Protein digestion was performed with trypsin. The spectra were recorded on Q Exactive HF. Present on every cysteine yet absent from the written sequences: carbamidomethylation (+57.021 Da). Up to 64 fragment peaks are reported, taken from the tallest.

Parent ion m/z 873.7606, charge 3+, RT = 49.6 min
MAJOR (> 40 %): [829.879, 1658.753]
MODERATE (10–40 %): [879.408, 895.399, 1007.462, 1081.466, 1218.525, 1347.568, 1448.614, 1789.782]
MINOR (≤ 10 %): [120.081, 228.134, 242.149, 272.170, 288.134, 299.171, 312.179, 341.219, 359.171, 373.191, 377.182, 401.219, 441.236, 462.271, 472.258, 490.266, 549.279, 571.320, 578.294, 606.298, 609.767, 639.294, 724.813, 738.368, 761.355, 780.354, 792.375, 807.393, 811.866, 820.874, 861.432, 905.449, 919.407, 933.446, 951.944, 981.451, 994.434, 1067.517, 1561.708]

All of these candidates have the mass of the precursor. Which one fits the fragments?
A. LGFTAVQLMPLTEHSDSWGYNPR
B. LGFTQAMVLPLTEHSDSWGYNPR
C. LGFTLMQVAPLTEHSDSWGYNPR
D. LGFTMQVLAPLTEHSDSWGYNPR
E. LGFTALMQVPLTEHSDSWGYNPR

Select A (LGFTAVQLMPLTEHSDSWGYNPR). b and y ions matched in the spectrum: 19 for A, 15 for B, 15 for C, 15 for D and 16 for E.

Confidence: very strong
Peaks accounted for: 1658.753 y14, 829.879 y14++, 1218.525 y10, 1081.466 y9, 1448.614 y12, 1347.568 y11, 895.399 y15++, 879.408 y7, 1007.462 y17-NH3++, 1789.782 y15, 1561.708 y13, 820.874 y14-H2O++, 994.434 y8, 951.944 y16++, 724.813 y12++, 606.298 y5, 609.767 y10++, 792.375 y6, 341.219 VQL internal, 120.081 immonium F, 228.134 VQ internal, 299.171 AVQ internal, 571.320 b6-H2O, 490.266 b5, 549.279 y4, 441.236 PLTE internal, 472.258 b5-H2O, 377.182 GFTA internal, 272.170 y2, 462.271 a5, 578.294 PLTEH internal, 905.449 b17-H2O++, 242.149 QL internal, 373.191 QLM internal, 401.219 b4-H2O